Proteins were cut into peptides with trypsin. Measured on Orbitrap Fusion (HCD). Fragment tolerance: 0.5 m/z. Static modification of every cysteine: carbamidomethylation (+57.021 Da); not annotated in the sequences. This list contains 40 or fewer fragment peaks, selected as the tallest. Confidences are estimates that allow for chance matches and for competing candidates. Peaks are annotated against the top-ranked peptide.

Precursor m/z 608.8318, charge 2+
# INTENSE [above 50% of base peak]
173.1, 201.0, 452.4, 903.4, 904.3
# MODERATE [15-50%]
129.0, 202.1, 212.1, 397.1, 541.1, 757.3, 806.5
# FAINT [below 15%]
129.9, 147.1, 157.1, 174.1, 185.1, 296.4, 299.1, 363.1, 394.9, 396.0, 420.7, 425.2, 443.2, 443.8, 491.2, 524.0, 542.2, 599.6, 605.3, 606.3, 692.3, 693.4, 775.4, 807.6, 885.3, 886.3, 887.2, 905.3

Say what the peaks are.
129.0 [y1-H2O], 147.1 [y1], 173.1 [a2], 201.0 [b2], 363.1 [y3], 452.4 [y8(2+)], 491.2 [y4], 605.3 [y5], 692.3 [y6], 806.5 [y7], 807.6 [y7 M+1], 903.4 [y8], 904.3 [y8 M+1]

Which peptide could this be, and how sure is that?
SLIPNSNKTDK
Probability: 99%

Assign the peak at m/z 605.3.
For m/z 605.3, the assignment is y5: the last 5 residues (NKTDK), charge 1+.

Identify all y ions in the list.
y1, y3, y4, y5, y6, y7 and y8.